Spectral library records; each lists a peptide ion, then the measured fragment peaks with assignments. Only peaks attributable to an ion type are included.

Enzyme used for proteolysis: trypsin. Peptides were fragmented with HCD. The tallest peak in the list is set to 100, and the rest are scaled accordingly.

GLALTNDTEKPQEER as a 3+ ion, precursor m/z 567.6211
* {143.118, 100%} (a2)
* {157.134, 16%} (internal LA-CO)
* {171.113, 60%} (b2)
* {175.119, 16%} (y1)
* {185.129, 10%} (internal LA)
* {197.129, 11%} (internal LT-H2O)
* {215.139, 6%} (internal LT)
* {216.098, 6%} (internal TN)
* {242.150, 36%} (b3)
* {304.160, 14%} (y2)
* {331.124, 7%} (internal TND)
* {508.752, 8%} (y8²⁺)
* {623.287, 25%} (y10²⁺)
* {658.315, 58%} (y5)
* {664.809, 6%} (y11-H2O²⁺)
* {673.812, 72%} (y11²⁺)
* {730.354, 28%} (y12²⁺)
* {756.872, 8%} (y13-H2O²⁺)
* {757.364, 10%} (y13-NH3²⁺)
* {765.873, 48%} (y13²⁺)
* {915.446, 12%} (b9)
* {1016.498, 12%} (y8)
* {1131.527, 8%} (y9)
Match probability: 0.99

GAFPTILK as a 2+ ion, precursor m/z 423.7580
* {120.081, 100%} (F immonium)
* {129.066, 8%} (b2)
* {129.102, 9%} (y1-H2O)
* {130.086, 4%} (y1-NH3)
* {147.113, 11%} (y1)
* {171.113, 1%} (internal PT-CO)
* {181.097, 4%} (internal PT-H2O)
* {197.129, 1%} (internal TI-H2O)
* {199.108, 5%} (internal PT)
* {199.181, 5%} (internal IL-CO)
* {215.139, 1%} (internal TI)
* {217.134, 3%} (internal FP-CO)
* {227.176, 1%} (internal IL)
* {242.187, 1%} (y2-H2O)
* {245.128, 2%} (internal FP)
* {260.197, 8%} (y2)
* {276.134, 2%} (b3)
* {286.194, 16%} (y5²⁺)
* {294.181, 10%} (internal PTI-H2O)
* {312.191, 13%} (internal PTI)
* {328.166, 1%} (internal FPT-H2O)
* {346.176, 1%} (internal FPT)
* {359.728, 8%} (y6²⁺)
* {373.281, 5%} (y3)
* {456.318, 4%} (y4-H2O)
* {459.257, 2%} (internal FPTI)
* {474.330, 9%} (y4)
* {553.372, 4%} (y5-H2O)
* {571.381, 54%} (y5)
* {700.437, 1%} (y6-H2O)
* {718.449, 14%} (y6)
Match probability: 0.99